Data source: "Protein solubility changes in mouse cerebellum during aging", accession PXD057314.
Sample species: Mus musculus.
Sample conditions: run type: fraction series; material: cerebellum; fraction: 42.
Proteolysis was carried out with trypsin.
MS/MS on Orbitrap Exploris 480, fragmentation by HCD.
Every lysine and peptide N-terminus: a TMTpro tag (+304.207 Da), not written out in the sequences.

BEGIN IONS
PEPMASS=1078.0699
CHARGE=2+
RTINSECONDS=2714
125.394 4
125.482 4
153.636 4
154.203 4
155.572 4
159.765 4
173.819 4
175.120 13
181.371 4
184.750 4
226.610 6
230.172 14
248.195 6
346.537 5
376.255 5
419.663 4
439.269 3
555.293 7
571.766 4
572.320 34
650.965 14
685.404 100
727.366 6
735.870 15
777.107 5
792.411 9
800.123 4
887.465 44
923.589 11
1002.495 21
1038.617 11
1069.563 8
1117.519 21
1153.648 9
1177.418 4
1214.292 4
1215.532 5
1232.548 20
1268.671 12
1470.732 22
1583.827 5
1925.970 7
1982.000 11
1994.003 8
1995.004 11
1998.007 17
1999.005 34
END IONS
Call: AKDDDDSDIPTAQR
Confidence in the match: 0.99
Other possibilities: none
Mods: only the fixed ones
Molecular formula: C77[13C]14H149N21[15N]4O34
Calculated mass: 2154.1050 Da
Explained intensity: 64%
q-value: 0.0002
Taxon: Mus musculus
Observed mass: 2154.125 Da
Residues whose order the peaks leave open: K2-D3, S7-D8, P10-Q13
Explained peaks: 685.404 [y6], 887.465 [y8], 572.320 [y5], 1470.732 [b8], 1117.519 [y10], 1002.495 [y9], 1232.548 [y11], 735.870 [b8^2], 175.120 [y1], 1268.671 [b6], 923.589 [b3], 1038.617 [b4], 1153.648 [b5], 792.411 [b9^2], 1069.563 [parent-NH3^2], 555.293 [y5-NH3], 1583.827 [b9], 376.255 [b1], 1215.532 [y11-NH3]